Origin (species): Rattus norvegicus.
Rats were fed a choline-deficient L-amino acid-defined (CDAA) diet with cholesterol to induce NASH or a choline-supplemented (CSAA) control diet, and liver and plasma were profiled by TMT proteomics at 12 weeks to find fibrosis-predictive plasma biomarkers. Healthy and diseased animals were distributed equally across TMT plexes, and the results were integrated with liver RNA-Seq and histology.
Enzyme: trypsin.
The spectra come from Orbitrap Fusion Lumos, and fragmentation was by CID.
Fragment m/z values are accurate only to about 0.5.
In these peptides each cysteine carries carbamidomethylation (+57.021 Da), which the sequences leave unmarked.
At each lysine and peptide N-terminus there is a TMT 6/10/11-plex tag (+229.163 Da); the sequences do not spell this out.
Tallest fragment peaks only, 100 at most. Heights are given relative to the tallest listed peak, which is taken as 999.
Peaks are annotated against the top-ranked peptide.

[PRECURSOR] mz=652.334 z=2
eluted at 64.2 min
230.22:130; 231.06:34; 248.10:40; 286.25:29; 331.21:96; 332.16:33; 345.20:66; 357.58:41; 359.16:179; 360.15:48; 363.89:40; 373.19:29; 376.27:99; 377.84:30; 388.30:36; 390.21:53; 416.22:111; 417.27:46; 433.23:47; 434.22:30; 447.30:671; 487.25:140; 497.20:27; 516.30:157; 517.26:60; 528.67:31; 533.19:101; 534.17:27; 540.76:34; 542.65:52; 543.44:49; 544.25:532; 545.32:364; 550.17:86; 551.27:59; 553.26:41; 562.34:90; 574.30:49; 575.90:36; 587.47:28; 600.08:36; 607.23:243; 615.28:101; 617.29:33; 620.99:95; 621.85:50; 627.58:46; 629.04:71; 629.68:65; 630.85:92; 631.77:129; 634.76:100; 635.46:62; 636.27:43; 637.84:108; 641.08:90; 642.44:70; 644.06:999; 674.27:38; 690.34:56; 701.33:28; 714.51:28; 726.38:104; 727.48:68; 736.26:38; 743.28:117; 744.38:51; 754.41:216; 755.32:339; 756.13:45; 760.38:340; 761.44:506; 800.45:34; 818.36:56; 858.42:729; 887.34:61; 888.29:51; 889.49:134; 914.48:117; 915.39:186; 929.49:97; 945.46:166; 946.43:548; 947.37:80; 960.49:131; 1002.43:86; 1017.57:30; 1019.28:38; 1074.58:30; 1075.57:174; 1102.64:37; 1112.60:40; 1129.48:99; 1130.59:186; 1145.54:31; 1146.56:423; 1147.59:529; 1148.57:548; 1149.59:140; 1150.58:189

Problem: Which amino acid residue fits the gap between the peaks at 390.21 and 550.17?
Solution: Subtraction gives 159.96, which matches the residue mass of cysteine (C) with carbamidomethylation (160.03).

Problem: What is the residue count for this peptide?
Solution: Residues: 9.

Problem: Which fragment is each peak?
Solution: {"390.21": "y3 +SQR", "550.17": "y4 +C", "760.38": "y6 +PI", "945.46": "y8 +GQ", "359.16": "b1 +E", "416.22": "b2 +G", "544.25": "b3 +Q", "754.41": "b5 +PI", "914.48": "b6 +C", "1129.48": "b8 +SQ", "373.19": "y3-NH3", "533.19": "y4-NH3", "743.28": "y6-NH3", "1112.60": "b8-NH3", "331.21": "a1", "388.30": "a2", "516.30": "a3", "726.38": "a5", "360.15": "b1 13C", "534.17": "y4-NH3 13C", "744.38": "y6-NH3 13C"}

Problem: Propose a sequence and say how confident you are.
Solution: EGQPICSQR (high)